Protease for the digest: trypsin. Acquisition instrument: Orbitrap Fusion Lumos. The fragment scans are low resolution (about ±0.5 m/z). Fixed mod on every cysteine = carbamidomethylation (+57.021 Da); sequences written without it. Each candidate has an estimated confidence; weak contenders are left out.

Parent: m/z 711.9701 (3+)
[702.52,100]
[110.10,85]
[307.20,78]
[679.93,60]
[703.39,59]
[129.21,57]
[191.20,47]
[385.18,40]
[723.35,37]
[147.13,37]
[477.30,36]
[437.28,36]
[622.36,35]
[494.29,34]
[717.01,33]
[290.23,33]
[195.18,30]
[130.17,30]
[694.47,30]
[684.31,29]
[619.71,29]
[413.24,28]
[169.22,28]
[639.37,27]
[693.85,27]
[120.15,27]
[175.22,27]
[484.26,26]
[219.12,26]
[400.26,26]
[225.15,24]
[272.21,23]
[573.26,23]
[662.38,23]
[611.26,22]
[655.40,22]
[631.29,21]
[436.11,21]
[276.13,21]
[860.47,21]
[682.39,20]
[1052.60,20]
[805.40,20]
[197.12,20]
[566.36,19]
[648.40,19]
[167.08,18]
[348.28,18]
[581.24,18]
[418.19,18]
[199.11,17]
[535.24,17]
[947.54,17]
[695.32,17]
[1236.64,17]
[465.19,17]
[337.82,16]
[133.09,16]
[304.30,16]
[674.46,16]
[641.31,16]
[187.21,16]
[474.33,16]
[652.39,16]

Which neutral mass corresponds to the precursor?
A neutral mass of 2132.888 Da follows from (m/z − 1.00728) × 3.

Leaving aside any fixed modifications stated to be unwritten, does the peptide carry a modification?
No, none to report.

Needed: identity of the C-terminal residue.
Lysine, written K.

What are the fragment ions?
147.13	y1
307.20	y2
436.11	y3
535.24	y4
622.36	y5
723.35	y6
860.47	y7
947.54	y8
474.33	y8²⁺
1236.64	y11
717.01	y13²⁺
639.37	y17³⁺
219.12	b2
276.13	b3
413.24	b4
573.26	b5
400.26	b7²⁺
129.21	y1-H2O
418.19	y3-H2O
684.31	b6-H2O
484.26	b9-H2O²⁺
191.20	a2
110.10	imm H
120.15	imm F

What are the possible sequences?
AFGHCEPVSSDSHTSVECK
Confidence: 99%

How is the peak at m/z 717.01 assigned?
Ion y13²⁺ is the peak at m/z 717.01: the last 13 residues (PVSSDSHTSVECK), charge 2+.